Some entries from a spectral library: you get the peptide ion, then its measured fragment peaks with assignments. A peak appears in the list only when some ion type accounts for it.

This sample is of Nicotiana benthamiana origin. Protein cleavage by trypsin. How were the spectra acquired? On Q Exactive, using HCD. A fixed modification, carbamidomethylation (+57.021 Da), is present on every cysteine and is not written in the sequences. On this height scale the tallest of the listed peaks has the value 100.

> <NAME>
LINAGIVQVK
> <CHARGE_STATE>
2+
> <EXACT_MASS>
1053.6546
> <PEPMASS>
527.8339
199.180:100 <a2>
828.492:76 <y8>
643.414:32 <y6>
227.175:27 <b2>
473.307:23 <y4>
714.450:21 <y7>
228.134:16 <internal IN>
341.218:16 <b3>
374.239:14 <y3>
356.192:11 <internal INAG>
243.109:11 <internal NAG>
158.092:10 <internal NA-CO>
186.088:9 <internal NA>
357.215:8 <y3-NH3>
246.179:7 <y2>
356.230:6 <y3-H2O>
Certainty: 0.99

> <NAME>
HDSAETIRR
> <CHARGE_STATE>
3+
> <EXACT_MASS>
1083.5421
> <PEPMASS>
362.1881
474.250:100 <y8++>
416.737:66 <y7++>
175.120:36 <y1>
253.094:22 <b2>
273.180:20 <y4++>
528.328:17 <y4-NH3>
427.277:10 <y3-NH3>
657.367:10 <y5-NH3>
465.744:9 <y8-H2O++ M+1>
465.244:9 <y8-H2O++>
411.165:9 <b4>
314.194:8 <y2-NH3>
540.209:7 <b5>
356.520:7 <precursor-H2O+++ M+1>
356.184:6 <precursor-H2O+++>
159.076:6 <internal SA>
340.124:5 <b3>
373.221:5 <y6++>
728.402:5 <y6-NH3>
393.151:4 <b4-H2O>
Certainty: 0.99

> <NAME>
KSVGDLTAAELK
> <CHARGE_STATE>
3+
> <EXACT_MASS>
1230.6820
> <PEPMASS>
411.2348
531.313:100 <y5>
487.252:96 <b5>
460.276:68 <y4>
260.197:58 <y2>
632.362:41 <y6>
600.335:41 <b6>
272.124:33 <internal VGD>
469.240:18 <b5-H2O>
899.479:18 <y9-H2O>
159.113:18 <internal SV-CO>
371.228:18 <y3-H2O>
683.379:16 <b7-H2O>
201.086:15 <internal AE>
173.092:14 <internal TA>
187.108:12 <internal SV>
701.385:12 <b7>
389.240:12 <y3>
242.186:11 <y2-H2O>
244.130:11 <b5++>
Certainty: 0.99